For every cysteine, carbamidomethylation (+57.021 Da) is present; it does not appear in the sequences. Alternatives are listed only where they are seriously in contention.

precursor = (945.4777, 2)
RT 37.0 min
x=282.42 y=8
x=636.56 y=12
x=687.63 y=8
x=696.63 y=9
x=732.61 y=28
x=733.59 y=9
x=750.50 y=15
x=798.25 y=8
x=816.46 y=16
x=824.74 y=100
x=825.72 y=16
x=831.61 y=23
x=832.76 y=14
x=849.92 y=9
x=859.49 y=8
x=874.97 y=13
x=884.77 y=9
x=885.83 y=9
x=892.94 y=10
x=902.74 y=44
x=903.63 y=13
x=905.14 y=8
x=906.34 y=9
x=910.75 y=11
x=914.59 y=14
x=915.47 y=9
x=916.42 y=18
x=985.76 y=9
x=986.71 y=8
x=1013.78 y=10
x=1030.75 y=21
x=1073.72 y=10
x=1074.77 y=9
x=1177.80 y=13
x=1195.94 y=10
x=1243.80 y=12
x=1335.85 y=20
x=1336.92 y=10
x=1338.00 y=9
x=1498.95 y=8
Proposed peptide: LEMYGTFQAVNTSR[Label:13C(6)15N(4)]PR[Label:13C(6)15N(4)] 75%
Observed mass: 1888.941 Da
Ions assigned: y2 = 282.42, y5 = 636.56, y6-H2O = 732.61, y6-H2O isotope = 733.59, y6 = 750.50, y14^2 = 824.74, y7-H2O = 831.61, y7-H2O isotope = 832.76, y8-H2O = 902.74, y8-H2O isotope = 903.63, y9-H2O = 1030.75, y10-H2O = 1177.80, y10 = 1195.94, y12-H2O = 1335.85, y12-H2O isotope = 1336.92, y13-H2O = 1498.95

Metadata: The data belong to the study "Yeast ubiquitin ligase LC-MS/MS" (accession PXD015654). The sample material stems from Saccharomyces cerevisiae. The sample: material: cells; medium: synthetic complete medium (SILAC light/heavy); time: early logarithmic phase. Proteolysis was carried out with trypsin. Instrument: LTQ Orbitrap Velos (fragmentation by CID). Low-resolution MS/MS; allow 0.5 m/z on fragment masses.